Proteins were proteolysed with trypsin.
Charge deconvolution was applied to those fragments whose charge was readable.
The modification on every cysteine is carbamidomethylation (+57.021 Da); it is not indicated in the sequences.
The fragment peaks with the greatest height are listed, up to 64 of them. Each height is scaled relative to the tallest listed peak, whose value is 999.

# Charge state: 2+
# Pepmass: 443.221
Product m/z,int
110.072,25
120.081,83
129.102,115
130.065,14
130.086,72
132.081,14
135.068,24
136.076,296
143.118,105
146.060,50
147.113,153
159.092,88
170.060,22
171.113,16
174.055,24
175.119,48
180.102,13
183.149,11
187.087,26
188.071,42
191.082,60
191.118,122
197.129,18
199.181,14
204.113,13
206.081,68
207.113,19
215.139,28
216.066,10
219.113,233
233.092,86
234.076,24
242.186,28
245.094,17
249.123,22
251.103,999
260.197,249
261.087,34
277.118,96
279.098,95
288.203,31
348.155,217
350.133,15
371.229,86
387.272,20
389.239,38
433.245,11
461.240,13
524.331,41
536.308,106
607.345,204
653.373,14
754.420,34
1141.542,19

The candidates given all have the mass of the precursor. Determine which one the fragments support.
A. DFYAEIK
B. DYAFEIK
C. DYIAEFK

Chosen: B (DYAFEIK). Matched b and y ion counts: 3 for A, 7 for B and 3 for C.

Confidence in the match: 98%
Peaks accounted for:
a2	251.103
Y immonium	136.076
y2	260.197
internal AF	219.113
internal AFE	348.155
y5	607.345
y1	147.113
internal AF-28	191.118
y1-18	129.102
y4	536.308
internal FE	277.118
b2	279.098
y3-18	371.229
F immonium	120.081
y1-17	130.086
y3	389.239
b2-18	261.087
y2-18	242.186
internal FE-28	249.123
b3	350.133
internal AFEI	461.240